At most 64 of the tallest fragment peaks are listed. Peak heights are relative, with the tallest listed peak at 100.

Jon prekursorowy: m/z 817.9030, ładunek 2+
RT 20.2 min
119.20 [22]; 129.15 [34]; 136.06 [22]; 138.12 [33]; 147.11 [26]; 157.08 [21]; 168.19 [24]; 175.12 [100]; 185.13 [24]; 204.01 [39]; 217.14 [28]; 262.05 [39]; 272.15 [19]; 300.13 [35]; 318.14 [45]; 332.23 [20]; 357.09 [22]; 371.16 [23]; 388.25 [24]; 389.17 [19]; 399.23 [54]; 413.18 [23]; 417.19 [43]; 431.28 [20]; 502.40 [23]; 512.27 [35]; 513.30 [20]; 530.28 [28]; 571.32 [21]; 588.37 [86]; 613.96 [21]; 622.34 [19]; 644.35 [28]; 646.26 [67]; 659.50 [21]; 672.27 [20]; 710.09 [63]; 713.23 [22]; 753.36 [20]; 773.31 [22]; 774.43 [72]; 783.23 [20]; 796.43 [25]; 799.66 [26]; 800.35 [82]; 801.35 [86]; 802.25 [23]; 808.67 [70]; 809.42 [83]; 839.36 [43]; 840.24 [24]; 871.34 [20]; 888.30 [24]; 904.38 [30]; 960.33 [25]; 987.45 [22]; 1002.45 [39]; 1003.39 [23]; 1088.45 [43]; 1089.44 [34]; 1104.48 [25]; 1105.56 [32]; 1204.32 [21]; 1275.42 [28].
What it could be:
1. SETVITSVGDEEGRR, probability 0.99
Modified residues: none
Theoretical neutral mass: 1633.7907 Da
Precursor error: +0.4 ppm
From protein: Dickkopf-related protein 3 (DKK3, Q9UBP4)
Residues: 129-143
Measured neutral mass: 1633.791 Da
Explained peaks: y1-H2O 157.08 | y1 175.12 | b2 217.14 | b3-H2O 300.13 | b3 318.14 | y3-NH3 371.16 | y3 388.25 | b4-H2O 399.23 | b4 417.19 | b5-H2O 512.27 | b5 530.28 | y5 646.26 | y12++ 659.50 | y13++ 710.09 | y14++ 774.43 | precursor-H2O++ 808.67 | y9-NH3 987.45 | y10 1105.56

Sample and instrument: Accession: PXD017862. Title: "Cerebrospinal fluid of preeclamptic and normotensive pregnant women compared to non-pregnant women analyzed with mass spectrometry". The biological source of the sample is Homo sapiens. Recorded for this sample: material: cerebrospinal fluid. Proteolysis was carried out with trypsin. The instrument in this experiment was Orbitrap Fusion Lumos; ions were fragmented by HCD. Fragment tolerance: 0.5 m/z.